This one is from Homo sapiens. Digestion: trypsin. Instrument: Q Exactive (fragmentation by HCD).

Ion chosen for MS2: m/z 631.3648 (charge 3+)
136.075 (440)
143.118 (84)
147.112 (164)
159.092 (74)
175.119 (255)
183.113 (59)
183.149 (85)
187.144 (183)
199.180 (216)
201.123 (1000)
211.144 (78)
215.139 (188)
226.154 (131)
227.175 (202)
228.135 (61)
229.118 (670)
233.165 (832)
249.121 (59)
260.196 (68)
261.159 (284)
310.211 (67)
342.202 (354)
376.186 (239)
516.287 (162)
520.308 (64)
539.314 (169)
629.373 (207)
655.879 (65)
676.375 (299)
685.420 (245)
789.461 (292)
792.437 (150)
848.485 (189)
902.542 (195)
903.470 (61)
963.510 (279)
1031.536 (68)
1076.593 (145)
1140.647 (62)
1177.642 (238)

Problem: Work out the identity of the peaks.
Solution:
- 147.11: y1
- 260.20: y2
- 685.42: y6
- 848.49: y7
- 963.51: y8
- 1076.59: y9
- 1177.64: y10
- 261.16: b2
- 376.19: b3
- 233.17: a2
- 342.20: int LDI
- 539.31: int PKEAL
- 136.08: imm(Y)

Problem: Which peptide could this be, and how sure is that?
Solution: FLDILLTLDYPKEALK
Posterior probability: 0.99
Alternatives: none found

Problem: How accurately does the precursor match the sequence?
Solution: By calculation the m/z is 631.3642, which means an error of +1.0 ppm.

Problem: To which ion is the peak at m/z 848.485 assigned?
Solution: The peak at m/z 848.485 is the ion y7, which here means the last 7 residues (YPKEALK), charge 1+.

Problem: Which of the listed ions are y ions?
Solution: y1, y2, y6, y7, y8, y9 and y10.